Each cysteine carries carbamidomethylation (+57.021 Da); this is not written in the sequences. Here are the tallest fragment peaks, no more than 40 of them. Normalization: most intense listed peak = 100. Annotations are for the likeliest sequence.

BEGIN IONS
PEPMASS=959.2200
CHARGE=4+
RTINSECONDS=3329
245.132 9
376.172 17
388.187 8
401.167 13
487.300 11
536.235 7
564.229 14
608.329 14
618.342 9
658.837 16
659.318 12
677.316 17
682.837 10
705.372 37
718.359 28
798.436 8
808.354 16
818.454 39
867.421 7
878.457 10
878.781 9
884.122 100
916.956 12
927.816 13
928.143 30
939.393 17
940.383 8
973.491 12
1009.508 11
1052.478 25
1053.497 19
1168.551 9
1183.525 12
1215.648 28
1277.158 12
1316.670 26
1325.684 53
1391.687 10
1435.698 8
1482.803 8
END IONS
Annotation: 487.30 y4 | 618.34 y5 | 705.37 y6 | 818.45 y7 | 1215.65 y11 | 608.33 y11^2 | 1482.80 y14 | 1277.16 y23^2 | 1325.68 y24^2 | 884.12 y24^3 | 927.82 y25^3 | 401.17 b4 | 564.23 b5 | 677.32 b6 | 808.35 b7 | 939.39 b8 | 1052.48 b9 | 1183.53 b10 | 1316.67 y24-18^2 | 536.24 a5 | 245.13 LM internal | 376.17 LMM internal | 928.14 y25^3+i
First choice: SPSEYLMMLMPPSQEEEKDKPVAPSNVLSMAQLR with an M+1 precursor
Conf.: very likely
Modifications: none | Molecular formula: C165H270N42O54S4 | Theoretical neutral mass: 3831.8555 Da | Matched intensity: 73% | Backbone bonds with an ion: 14 of 33 | Protein match: DNA-directed RNA polymerase III subunit RPC5 (POLR3E, Q9NVU0) | Residues the ladder does not order: S1-E4, P12-K20, P21-A23, P24-V27, A31-R34

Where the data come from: The biological material was derived from Homo sapiens. Proteins were digested with trypsin. The data were collected using HCD fragmentation.